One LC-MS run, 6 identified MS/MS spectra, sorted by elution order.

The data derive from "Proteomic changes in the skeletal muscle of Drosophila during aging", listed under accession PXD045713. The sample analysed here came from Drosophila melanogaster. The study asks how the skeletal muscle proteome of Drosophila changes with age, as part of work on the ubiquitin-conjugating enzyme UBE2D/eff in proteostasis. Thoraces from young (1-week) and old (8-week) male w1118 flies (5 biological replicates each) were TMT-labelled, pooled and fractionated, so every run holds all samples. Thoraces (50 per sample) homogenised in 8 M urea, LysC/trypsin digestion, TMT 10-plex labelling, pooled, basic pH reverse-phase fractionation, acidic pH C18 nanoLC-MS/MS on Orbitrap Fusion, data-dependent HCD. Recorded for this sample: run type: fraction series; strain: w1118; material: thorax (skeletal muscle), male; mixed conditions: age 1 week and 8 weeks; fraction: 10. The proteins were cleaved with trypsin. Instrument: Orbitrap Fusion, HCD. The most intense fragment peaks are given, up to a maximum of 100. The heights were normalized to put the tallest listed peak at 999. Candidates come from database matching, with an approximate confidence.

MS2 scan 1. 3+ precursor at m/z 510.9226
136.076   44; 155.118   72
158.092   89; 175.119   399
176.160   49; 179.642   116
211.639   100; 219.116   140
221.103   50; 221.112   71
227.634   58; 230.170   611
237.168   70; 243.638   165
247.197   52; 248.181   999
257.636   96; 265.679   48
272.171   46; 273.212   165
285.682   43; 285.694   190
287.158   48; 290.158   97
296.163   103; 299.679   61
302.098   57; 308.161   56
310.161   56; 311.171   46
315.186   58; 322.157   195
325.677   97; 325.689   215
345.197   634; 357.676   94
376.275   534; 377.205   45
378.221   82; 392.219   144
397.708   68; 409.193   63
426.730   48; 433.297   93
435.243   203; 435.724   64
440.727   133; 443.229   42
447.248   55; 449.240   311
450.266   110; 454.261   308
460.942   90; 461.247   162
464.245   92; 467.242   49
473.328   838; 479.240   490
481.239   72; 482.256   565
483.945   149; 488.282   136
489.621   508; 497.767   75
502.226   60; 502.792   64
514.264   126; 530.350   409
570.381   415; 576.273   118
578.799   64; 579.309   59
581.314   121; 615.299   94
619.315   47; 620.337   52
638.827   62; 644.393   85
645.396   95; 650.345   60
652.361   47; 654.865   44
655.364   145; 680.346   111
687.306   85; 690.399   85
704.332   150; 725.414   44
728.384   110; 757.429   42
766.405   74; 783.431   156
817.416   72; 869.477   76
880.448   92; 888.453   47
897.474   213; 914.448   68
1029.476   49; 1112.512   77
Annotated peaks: 175.12 = y1 +R | 461.25 = y4 +SQA | 576.27 = y5 +D | 704.33 = y6 +Q | 817.42 = y7 +L | 888.45 = y8 +A | 377.21 = b1 +(+229.16)-M(+15.99) | 514.26 = b2 +H | 257.64 = b2 2+ | 322.16 = b3 2+ +E | 357.68 = b4 2+ +A | 158.09 = y1-NH3 | 687.31 = y6-NH3 | 435.72 = y8-H2O 2+ | 450.27 = b2-CH4SO | 579.31 = b3-CH4SO | 650.35 = b4-CH4SO | 230.17 = cleaved tag
Top hit: (+229.16)-M(+15.99)HEALQDSQAR (0.90)
Elemental formula: C59[13C]4H104N19[15N]O22S
Error: +0.0 ppm
Protein match: IP12282p (CG13657, Q9VBT4)

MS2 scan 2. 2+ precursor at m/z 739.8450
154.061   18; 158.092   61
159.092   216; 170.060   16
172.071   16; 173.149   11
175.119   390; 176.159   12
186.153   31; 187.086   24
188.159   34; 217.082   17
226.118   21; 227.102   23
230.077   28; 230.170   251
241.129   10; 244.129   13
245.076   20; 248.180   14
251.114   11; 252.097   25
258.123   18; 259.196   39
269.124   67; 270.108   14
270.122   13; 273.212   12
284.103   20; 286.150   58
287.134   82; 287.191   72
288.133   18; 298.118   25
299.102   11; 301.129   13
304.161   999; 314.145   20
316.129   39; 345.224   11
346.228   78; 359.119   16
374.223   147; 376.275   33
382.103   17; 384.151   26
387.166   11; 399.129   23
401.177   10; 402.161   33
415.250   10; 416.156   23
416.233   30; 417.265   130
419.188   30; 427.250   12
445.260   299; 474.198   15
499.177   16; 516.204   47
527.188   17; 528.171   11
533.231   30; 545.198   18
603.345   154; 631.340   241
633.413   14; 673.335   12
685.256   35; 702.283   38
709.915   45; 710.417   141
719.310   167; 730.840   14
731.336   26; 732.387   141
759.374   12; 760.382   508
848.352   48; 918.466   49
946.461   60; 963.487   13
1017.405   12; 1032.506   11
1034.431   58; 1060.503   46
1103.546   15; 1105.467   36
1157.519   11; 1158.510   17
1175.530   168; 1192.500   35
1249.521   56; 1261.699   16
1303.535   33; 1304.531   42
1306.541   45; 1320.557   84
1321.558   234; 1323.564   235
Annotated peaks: 175.12 = y1 +R | 304.16 = y2 +E | 419.19 = y3 +D | 533.23 = y4 +N | 719.31 = y5 +W | 848.35 = y6 +E | 1034.43 = y7 +W | 1105.47 = y8 +A | 1192.50 = y9 +S | 287.19 = b1 +(+229.16)-G | 374.22 = b2 +S | 445.26 = b3 +A | 631.34 = b4 +W | 760.38 = b5 +E | 946.46 = b6 +W | 1060.50 = b7 +N | 1175.53 = b8 +D | 158.09 = y1-NH3 | 286.15 = y2-H2O | 287.13 = y2-NH3 | 401.18 = y3-H2O | 402.16 = y3-NH3 | 516.20 = y4-NH3 | 702.28 = y5-NH3 | 1017.41 = y7-NH3 | 427.25 = b3-H2O | 1157.52 = b8-H2O | 1158.51 = b8-NH3 | 259.20 = a1 | 346.23 = a2 | 417.27 = a3 | 603.35 = a4 | 732.39 = a5 | 918.47 = a6 | 1032.51 = a7 | 730.84 = parent-H2O 2+ | 731.34 = parent-NH3 2+ | 217.08 = internal DE-CO | 230.08 = internal ND | 245.08 = internal DE | 258.12 = internal AW | 288.13 = internal WE-CO | 298.12 = internal WE-H2O | 301.13 = internal WN | 316.13 = internal WE | 359.12 = internal NDE | 387.17 = internal AWE | 416.16 = internal WND | 474.20 = internal SAWE | 545.20 = internal EWND | 159.09 = imm W | 230.17 = cleaved tag
Top hit: (+229.16)-GSAWEWNDER (0.99)
Elemental formula: C62[13C]4H92N17[15N]O21
Error: -2.3 ppm

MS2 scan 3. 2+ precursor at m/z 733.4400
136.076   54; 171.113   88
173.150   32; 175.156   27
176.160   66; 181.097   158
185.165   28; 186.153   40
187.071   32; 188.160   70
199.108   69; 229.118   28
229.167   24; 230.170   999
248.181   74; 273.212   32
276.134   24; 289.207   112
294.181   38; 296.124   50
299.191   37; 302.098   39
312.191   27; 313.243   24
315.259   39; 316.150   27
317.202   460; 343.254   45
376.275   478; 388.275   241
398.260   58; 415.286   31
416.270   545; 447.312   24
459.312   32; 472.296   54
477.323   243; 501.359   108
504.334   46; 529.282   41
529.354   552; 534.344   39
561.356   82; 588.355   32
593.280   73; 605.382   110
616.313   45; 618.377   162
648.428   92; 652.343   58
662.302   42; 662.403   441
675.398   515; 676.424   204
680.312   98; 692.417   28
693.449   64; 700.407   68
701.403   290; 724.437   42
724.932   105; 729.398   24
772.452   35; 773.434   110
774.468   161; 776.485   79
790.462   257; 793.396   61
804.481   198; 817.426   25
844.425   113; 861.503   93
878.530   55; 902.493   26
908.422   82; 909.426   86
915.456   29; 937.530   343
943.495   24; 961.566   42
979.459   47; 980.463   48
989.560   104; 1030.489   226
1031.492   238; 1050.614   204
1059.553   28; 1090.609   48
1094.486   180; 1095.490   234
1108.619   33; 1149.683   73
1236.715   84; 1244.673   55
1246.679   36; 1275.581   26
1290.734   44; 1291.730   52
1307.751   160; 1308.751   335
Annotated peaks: 376.28 = y1 +K(+229.16) | 477.32 = y2 +T | 605.38 = y3 +Q | 662.40 = y4 +G | 790.46 = y5 +Q | 937.53 = y6 +F | 1050.61 = y7 +L | 1149.68 = y8 +V | 317.20 = b1 +(+229.16)-S | 416.27 = b2 +V | 529.35 = b3 +L | 676.42 = b4 +F | 804.48 = b5 +Q | 861.50 = b6 +G | 989.56 = b7 +Q | 1090.61 = b8 +T | 459.31 = y2-H2O | 588.36 = y3-NH3 | 772.45 = y5-H2O | 773.43 = y5-NH3 | 398.26 = b2-H2O | 289.21 = a1 | 388.28 = a2 | 501.36 = a3 | 648.43 = a4 | 776.49 = a5 | 961.57 = a7 | 724.44 = parent-H2O 2+ | 724.93 = parent-NH3 2+ | 276.13 = internal FQ | 230.17 = cleaved tag
Top hit: (+229.16)-SVLFQGQTK(+229.16) (0.99)
Elemental formula: C61[13C]8H114N14[15N]2O18
Error: -3.5 ppm
Protein match: RE21095p (GstE6, Q7JZM3)

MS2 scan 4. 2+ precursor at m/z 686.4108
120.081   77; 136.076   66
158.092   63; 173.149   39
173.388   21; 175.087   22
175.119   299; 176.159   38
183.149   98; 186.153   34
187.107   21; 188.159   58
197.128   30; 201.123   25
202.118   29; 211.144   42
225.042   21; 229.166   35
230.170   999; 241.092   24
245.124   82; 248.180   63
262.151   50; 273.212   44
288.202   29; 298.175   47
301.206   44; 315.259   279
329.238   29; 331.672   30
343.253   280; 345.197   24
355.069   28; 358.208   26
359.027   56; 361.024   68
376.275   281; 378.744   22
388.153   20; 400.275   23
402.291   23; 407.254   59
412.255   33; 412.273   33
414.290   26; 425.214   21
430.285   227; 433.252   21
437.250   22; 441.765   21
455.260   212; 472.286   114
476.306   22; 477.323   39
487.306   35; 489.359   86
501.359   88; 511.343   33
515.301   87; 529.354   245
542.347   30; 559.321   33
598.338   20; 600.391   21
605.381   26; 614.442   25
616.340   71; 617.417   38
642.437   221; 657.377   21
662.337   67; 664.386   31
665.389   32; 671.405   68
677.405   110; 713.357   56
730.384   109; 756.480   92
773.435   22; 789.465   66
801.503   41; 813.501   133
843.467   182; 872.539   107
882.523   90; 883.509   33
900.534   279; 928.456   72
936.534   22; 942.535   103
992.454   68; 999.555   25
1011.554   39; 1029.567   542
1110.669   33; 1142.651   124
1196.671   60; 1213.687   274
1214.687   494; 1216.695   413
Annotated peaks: 175.12 = y1 +R | 262.15 = y2 +S | 472.29 = y4 +PL | 559.32 = y5 +S | 616.34 = y6 +G | 730.38 = y7 +N | 843.47 = y8 +L | 942.54 = y9 +V | 1029.57 = y10 +S | 343.25 = b1 +(+229.16)-I | 430.29 = b2 +S | 529.35 = b3 +V | 642.44 = b4 +L | 756.48 = b5 +N | 813.50 = b6 +G | 900.53 = b7 +S | 1110.67 = b9 +PL | 158.09 = y1-NH3 | 245.12 = y2-NH3 | 358.21 = y3-NH3 | 455.26 = y4-NH3 | 713.36 = y7-NH3 | 1011.55 = y10-H2O | 412.27 = b2-H2O | 511.34 = b3-H2O | 882.52 = b7-H2O | 883.51 = b7-NH3 | 315.26 = a1 | 402.29 = a2 | 501.36 = a3 | 614.44 = a4 | 872.54 = a7 | 677.41 = parent-H2O 2+ | 183.15 = internal PL-CO | 187.11 = internal SV | 201.12 = internal LS | 211.14 = internal PL | 298.18 = internal SPL | 230.17 = cleaved tag
Top hit: (+229.16)-ISVLNGSPLSR (0.99)
Elemental formula: C57[13C]4H107N16[15N]O18
Error: -1.0 ppm
Protein match: Calcium-activated potassium channel slowpoke (slo, Q03720)

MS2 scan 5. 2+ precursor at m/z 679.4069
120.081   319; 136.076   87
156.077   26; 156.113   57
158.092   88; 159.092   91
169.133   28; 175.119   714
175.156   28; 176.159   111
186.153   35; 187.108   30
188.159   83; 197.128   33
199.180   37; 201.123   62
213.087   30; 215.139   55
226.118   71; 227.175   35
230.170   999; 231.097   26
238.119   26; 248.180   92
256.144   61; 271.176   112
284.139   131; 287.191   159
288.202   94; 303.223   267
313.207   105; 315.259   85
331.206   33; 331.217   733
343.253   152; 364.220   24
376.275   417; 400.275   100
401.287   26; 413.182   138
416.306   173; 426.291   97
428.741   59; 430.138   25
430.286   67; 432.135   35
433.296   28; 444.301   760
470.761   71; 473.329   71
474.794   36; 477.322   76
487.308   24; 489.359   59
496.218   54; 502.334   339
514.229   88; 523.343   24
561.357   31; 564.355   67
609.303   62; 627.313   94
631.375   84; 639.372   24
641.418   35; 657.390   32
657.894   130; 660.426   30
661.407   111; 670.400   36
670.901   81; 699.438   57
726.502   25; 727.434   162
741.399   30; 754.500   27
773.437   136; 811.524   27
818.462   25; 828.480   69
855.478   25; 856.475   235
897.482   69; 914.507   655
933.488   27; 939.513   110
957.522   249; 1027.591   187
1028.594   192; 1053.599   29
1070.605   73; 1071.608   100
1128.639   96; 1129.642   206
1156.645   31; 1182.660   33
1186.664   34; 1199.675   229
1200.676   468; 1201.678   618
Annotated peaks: 175.12 = y1 +R | 288.20 = y2 +L | 401.29 = y3 +L | 502.33 = y4 +T | 631.38 = y5 +E | 914.51 = y7 +PW | 1027.59 = y8 +L | 331.22 = b1 +(+229.16)-T | 444.30 = b2 +L | 727.43 = b4 +PW | 856.48 = b5 +E | 957.52 = b6 +T | 1070.61 = b7 +L | 158.09 = y1-NH3 | 271.18 = y2-NH3 | 897.48 = y7-NH3 | 426.29 = b2-H2O | 523.34 = b3-H2O | 939.51 = b6-H2O | 303.22 = a1 | 416.31 = a2 | 699.44 = a4 | 828.48 = a5 | 670.40 = parent-H2O 2+ | 197.13 = internal TL-H2O | 199.18 = internal LL-CO | 213.09 = internal ET-H2O | 215.14 = internal TL | 227.18 = internal LL | 231.10 = internal ET | 256.14 = internal PW-CO | 284.14 = internal PW | 413.18 = internal PWE | 514.23 = internal PWET | 627.31 = internal PWETL | 159.09 = imm W | 230.17 = cleaved tag | 1028.59 = y8 isotope
Top hit: (+229.16)-TLPWETLLR (0.99)
Elemental formula: C61[13C]4H105N14[15N]O16
Error: +1.8 ppm
Protein match: TBC1 domain family member whacked (wkd, Q9VGL8)

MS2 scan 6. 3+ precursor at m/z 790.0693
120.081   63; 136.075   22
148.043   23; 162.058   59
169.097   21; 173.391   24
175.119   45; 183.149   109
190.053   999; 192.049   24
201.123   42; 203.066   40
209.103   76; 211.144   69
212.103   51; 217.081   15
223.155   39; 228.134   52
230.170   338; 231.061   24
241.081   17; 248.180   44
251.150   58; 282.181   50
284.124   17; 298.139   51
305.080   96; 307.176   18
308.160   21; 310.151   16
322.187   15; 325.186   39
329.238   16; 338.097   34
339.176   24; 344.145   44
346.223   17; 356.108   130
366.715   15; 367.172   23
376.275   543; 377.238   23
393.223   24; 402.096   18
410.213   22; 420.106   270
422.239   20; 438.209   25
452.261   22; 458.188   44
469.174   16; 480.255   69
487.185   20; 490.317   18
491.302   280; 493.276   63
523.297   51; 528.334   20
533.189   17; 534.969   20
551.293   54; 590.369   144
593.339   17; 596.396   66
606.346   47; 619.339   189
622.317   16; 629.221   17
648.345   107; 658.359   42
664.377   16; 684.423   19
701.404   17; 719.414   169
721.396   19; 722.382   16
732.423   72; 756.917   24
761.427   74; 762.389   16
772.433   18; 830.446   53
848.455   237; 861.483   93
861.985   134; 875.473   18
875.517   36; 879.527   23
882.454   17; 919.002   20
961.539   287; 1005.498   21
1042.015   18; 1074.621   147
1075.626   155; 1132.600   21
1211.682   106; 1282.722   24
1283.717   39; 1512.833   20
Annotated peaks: 376.28 = y1 +K(+229.16) | 491.30 = y2 +D | 590.37 = y3 +V | 719.41 = y4 +E | 848.46 = y5 +E | 961.54 = y6 +L | 1074.62 = y7 +L | 1211.68 = y8 +H | 606.35 = y8 2+ | 1282.72 = y9 +A | 861.48 = y14 2+ | 190.05 = b1 +(+42.01)-M(+15.99) | 305.08 = b2 +D | 420.11 = b3 +D | 533.19 = b4 +L | 701.40 = y4-H2O | 830.45 = y5-H2O | 241.08 = b2-CH4SO | 356.11 = b3-CH4SO | 402.10 = b3-H2O | 629.22 = b5-H2O | 162.06 = a1 | 183.15 = internal PL-CO | 203.07 = internal DD-CO | 209.10 = internal AH | 211.14 = internal PL | 212.10 = internal NP | 223.16 = internal HL-CO | 228.13 = internal LN | 231.06 = internal DD | 251.15 = internal HL | 282.18 = internal PLA | 310.15 = internal TAH | 322.19 = internal AHL | 325.19 = internal LNP | 344.15 = internal DDL | 367.17 = internal GTAH | 458.19 = internal DDLN | 493.28 = internal HLLE | 230.17 = cleaved tag | 861.99 = y14 2+ isotope | 1075.63 = y7 isotope
Top hit: (+42.01)-M(+15.99)DDLNPLAGTAHLLEEVDK(+229.16) (0.99)
Elemental formula: C99[13C]4H167N24[15N]O36S
Error: +1.3 ppm